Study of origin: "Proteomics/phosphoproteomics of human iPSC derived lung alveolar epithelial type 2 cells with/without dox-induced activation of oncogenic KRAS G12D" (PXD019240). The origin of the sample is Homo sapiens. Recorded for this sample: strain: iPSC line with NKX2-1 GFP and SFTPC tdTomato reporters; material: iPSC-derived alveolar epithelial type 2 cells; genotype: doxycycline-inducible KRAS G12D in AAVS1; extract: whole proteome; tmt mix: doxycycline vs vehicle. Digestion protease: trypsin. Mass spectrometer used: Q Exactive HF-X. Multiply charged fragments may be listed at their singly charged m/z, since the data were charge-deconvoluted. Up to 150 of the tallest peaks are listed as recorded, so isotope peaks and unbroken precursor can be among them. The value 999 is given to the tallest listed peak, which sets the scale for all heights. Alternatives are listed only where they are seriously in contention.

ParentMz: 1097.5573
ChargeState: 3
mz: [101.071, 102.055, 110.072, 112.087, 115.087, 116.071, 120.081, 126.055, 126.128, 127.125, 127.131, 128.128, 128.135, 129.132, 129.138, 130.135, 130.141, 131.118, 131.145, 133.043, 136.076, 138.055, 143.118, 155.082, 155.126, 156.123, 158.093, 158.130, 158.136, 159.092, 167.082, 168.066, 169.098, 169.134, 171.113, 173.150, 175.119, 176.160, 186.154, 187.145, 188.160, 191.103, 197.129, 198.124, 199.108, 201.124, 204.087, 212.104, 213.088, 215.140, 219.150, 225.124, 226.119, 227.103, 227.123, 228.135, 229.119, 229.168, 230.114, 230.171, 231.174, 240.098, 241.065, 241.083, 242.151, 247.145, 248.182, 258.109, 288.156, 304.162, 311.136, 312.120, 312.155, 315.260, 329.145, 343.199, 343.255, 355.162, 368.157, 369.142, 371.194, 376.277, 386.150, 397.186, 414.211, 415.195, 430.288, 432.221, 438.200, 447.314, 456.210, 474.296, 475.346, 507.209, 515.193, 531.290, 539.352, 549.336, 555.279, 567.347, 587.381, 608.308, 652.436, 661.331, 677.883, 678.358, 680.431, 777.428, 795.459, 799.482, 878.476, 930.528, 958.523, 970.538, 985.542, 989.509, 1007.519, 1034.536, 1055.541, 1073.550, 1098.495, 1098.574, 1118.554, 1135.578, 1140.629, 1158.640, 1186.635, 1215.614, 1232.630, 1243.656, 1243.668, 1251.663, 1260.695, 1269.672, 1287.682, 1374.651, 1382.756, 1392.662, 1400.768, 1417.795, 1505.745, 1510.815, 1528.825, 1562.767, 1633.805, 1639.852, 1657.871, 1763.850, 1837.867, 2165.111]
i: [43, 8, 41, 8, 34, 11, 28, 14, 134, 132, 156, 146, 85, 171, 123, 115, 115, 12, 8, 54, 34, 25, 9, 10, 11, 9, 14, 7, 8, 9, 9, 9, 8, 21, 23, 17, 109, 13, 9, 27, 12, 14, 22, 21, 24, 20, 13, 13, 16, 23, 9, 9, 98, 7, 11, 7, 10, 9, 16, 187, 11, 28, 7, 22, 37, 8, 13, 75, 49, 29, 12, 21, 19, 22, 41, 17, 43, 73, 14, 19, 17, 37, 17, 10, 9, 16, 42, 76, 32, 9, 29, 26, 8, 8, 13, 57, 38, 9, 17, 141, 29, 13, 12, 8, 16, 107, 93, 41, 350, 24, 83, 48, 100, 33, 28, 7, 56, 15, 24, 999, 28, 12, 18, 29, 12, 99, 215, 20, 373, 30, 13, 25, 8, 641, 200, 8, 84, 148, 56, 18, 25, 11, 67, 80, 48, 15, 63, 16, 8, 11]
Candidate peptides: {"[+229.1629]-LSHLDYDITLQEAGLC[+57.0215]PQETVFVQER": "near certain"}
Formula: C142[13C]4H229N36[15N]O47S
Mass error: +0.3 ppm
Share of listed intensity explained: 88%
Backbone bonds with an ion: 25 of 25
Species: Homo sapiens
Measured neutral mass: 3289.650 Da
Assigned peaks: 175.119 y1; 304.162 y2; 432.221 y3; 531.290 y4; 678.358 y5; 777.428 y6; 878.476 y7; 1007.519 y8; 1135.578 y9; 1232.630 y10; 1392.662 y11; 1505.745 y12; 1562.767 y13; 1633.805 y14; 343.255 b1; 430.288 b2; 567.347 b3; 680.431 b4; 795.459 b5; 958.523 b6; 1073.550 b7; 1186.635 b8; 1287.682 b9; 1400.768 b10; 1528.825 b11; 1657.871 b12; 158.093 y1-NH3; 414.211 y3-H2O; 415.195 y3-NH3; 661.331 y5-NH3; 989.509 y8-H2O; 1118.554 y9-NH3; 1215.614 y10-NH3; 608.308 y10-NH3^2+; 1374.651 y11-H2O; 549.336 b3-H2O; 1055.541 b7-H2O; 1269.672 b9-H2O; 1382.756 b10-H2O; 1510.815 b11-H2O; 1639.852 b12-H2O; 315.260 a1; 539.352 a3; 652.436 a4; 930.528 a6; 1158.640 a8; 143.118 internal GL-CO; 171.113 internal GL; 187.145 internal IT-CO; 197.129 internal IT-H2O; 198.124 internal PQ-CO; 201.124 internal TV; 215.140 internal IT; 219.150 internal VF-CO; 226.119 internal PQ; 228.135 internal VQ; 229.119 internal LD; 230.114 internal QE-CO; 240.098 internal QE-H2O; 242.151 internal LQ; 247.145 internal VF; 258.109 internal QE; 311.136 internal QEA-H2O; 329.145 internal QEA; 343.199 internal TLQ; 355.162 internal PQE; 371.194 internal LQE; 386.150 internal C[+57.0215]PQ; 456.210 internal PQET; 507.209 internal LDYD; 515.193 internal C[+57.0215]PQE; 555.279 internal PQETV; 101.071 imm Q; 102.055 imm E; 110.072 imm H; 112.087 imm R-NH3; 120.081 imm F; 133.043 imm C(cam); 136.076 imm Y; 230.171 whole tag; 126.128 reporter ion; 127.125 reporter ion; 127.131 reporter ion; 128.128 reporter ion; 128.135 reporter ion; 129.132 reporter ion; 129.138 reporter ion; 130.135 reporter ion; 130.141 reporter ion; 131.145 reporter ion; 227.123 internal PQ 13C; 231.174 whole tag 13C